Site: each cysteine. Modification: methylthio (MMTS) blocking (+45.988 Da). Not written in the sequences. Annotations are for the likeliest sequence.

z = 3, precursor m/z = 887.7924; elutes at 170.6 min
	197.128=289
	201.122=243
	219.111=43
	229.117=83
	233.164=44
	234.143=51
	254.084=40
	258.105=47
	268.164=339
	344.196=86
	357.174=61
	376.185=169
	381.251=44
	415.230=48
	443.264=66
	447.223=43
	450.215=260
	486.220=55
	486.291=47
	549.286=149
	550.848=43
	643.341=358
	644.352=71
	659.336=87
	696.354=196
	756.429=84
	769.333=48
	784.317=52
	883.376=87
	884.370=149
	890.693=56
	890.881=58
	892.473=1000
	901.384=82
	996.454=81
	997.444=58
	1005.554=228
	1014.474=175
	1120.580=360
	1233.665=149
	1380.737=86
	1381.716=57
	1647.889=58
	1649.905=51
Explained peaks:
y2 234.143
y4 450.215
y5 549.286
y6 696.354
y8 892.473
y9 1005.554
y10 1120.580
y11 1233.665
y12 1380.737
y15 1647.889
b2 229.117
b3 357.174
b4 486.220
b8 901.384
b9 1014.474
b8-H2O 883.376
b9-H2O 996.454
b9-NH3 997.444
a2 201.122
internal PV 197.128
internal AF 219.111
internal QE 258.105
internal PVA 268.164
internal PVF 344.196
internal FLD 376.185
internal PVAF 415.230
internal PVFV 443.264
internal AFLD 447.223
internal PVAFLD 643.341
internal PVFVTD 659.336
Best match: DIQEDNSVIPVAFLDIPVFVTDSK [99%]
Calculated monoisotopic mass: 2660.3585 Da
Share of listed intensity explained: 86%
Bonds covered: 14 of 23
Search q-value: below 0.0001
Taxon: Saccharomyces cerevisiae
Observed mass: 2660.355 Da
Order taken from the database: D1-I2, D5-V8, P10-A12, P17-V18, T21-D22, S23-K24

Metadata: Sample species: Saccharomyces cerevisiae. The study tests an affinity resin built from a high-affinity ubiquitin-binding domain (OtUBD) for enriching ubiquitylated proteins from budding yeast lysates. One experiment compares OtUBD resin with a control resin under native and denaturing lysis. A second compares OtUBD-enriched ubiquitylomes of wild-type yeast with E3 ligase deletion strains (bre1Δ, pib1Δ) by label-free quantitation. Experimental condition: material: whole cell lysate, affinity pulldown eluate; medium: YPD; time: mid-exponential phase. The proteins had been digested by trypsin. Measured on Q Exactive.